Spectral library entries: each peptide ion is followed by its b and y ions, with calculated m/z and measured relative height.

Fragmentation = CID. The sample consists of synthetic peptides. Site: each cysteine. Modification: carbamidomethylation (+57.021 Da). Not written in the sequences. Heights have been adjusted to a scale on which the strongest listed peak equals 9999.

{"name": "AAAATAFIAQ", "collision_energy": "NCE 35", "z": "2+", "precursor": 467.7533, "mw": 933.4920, "x": [478.2660, 457.2405, 604.3090, 717.3930, 331.1976, 218.1135, 788.4301, 549.3031, 650.3508, 386.2034, 147.0764, 285.1557, 214.1186, 721.3879, 792.4250, 143.0815, 863.4622], "i": [9999, 8022, 5595, 5580, 4440, 3776, 3759, 3618, 2651, 2176, 1758, 1105, 747, 736, 651, 151, 7], "assignment": ["y(4)", "b(6)", "b(7)", "b(8)", "y(3)", "y(2)", "b(9)", "y(5)", "y(6)", "b(5)", "y(1)", "b(4)", "b(3)", "y(7)", "y(8)", "b(2)", "y(9)"]}

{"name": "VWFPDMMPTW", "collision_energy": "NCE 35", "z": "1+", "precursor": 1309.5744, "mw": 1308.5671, "x": [907.3841, 877.3583, 1024.4266, 1105.4845, 776.3436, 534.2381, 403.1976, 1004.4368, 645.3031, 433.2234, 665.2786, 780.3055, 1210.5060, 530.2762], "i": [9999, 5698, 4743, 3337, 1144, 763, 545, 422, 271, 178, 175, 172, 158, 91], "assignment": ["b(7)", "y(7)", "y(8)", "b(9)", "b(6)", "y(4)", "y(3)", "b(8)", "b(5)", "b(3)", "y(5)", "y(6)", "y(9)", "b(4)"]}

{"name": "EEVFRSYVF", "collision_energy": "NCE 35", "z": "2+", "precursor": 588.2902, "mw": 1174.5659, "x": [505.7507, 1010.4942, 911.4258, 265.1547, 818.4196, 917.4880, 671.3511, 456.2165, 259.0925, 661.3304, 166.0863, 515.2500, 459.2476, 358.1609, 428.2180, 748.3624, 409.7134, 1046.5305, 374.6848, 336.1792, 331.1689], "i": [9999, 5859, 3264, 3176, 2185, 1742, 1697, 1255, 846, 784, 723, 654, 557, 449, 292, 276, 39, 13, 8, 4, 2], "assignment": ["b(8)++", "b(8)", "b(7)", "y(2)", "y(6)", "y(7)", "y(5)", "b(7)++", "b(2)", "b(5)", "y(1)", "y(4)", "y(7)++", "b(3)", "y(3)", "b(6)", "y(6)++", "y(8)", "b(6)++", "y(5)++", "b(5)++"]}

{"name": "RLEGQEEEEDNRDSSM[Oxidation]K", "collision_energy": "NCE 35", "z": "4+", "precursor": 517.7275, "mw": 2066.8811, "x": [613.7513, 678.2726, 742.7939, 743.3318, 549.2300, 421.7038, 584.3151, 399.2350, 486.2251, 357.1825, 495.5317, 495.8903, 292.6612, 484.7087, 550.7463, 713.3577, 456.2565, 452.5175, 270.1924, 427.1953, 409.5033, 557.2250, 583.2392, 637.9340, 608.2598, 842.4003, 468.2122, 641.2658, 600.2393, 534.2327, 538.2179, 370.1738, 381.1802, 366.4891, 563.2433, 592.2540, 665.2813, 835.3339, 200.1212, 285.1326, 971.4429, 844.3613, 234.6098, 806.8232, 191.0938, 147.1128, 853.3832, 247.1183, 956.3973, 739.3403], "i": [9999, 7470, 6088, 6088, 4392, 3174, 2878, 2680, 2378, 2340, 2190, 2190, 1824, 1661, 1332, 1227, 1087, 1080, 946, 872, 667, 454, 424, 410, 378, 317, 304, 301, 296, 285, 280, 241, 211, 189, 100, 81, 75, 64, 59, 30, 27, 26, 26, 17, 16, 13, 13, 9, 7, 5], "assignment": ["y(10)++", "y(11)++", "y(12)++", "b(12)++", "y(9)++", "b(7)++", "b(5)", "b(3)", "b(8)++", "b(6)++", "y(12)+++", "b(12)+++", "b(5)++", "y(8)++", "b(9)++", "b(6)", "b(4)", "y(11)+++", "b(2)", "y(7)++", "y(10)+++", "y(14)+++", "y(5)", "y(16)+++", "b(10)++", "b(7)", "y(4)", "b(16)+++", "y(15)+++", "b(13)+++", "y(13)+++", "y(6)++", "y(3)", "y(9)+++", "b(14)+++", "b(15)+++", "b(11)++", "y(14)++", "b(3)++", "y(7)+++", "b(8)", "b(14)++", "y(4)++", "y(13)++", "y(3)++", "y(1)", "y(7)", "y(6)+++", "y(16)++", "y(6)"]}

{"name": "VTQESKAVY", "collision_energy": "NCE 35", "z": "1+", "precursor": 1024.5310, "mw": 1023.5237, "x": [843.4570, 744.3887, 673.3515, 545.2566, 458.2245, 567.3137, 480.2816, 696.3563, 824.4149, 925.4625, 329.1819, 352.1867], "i": [9999, 3933, 1218, 574, 488, 451, 260, 223, 124, 39, 38, 15], "assignment": ["b(8)", "b(7)", "b(6)", "b(5)", "b(4)", "y(5)", "y(4)", "y(6)", "y(7)", "y(8)", "b(3)", "y(3)"]}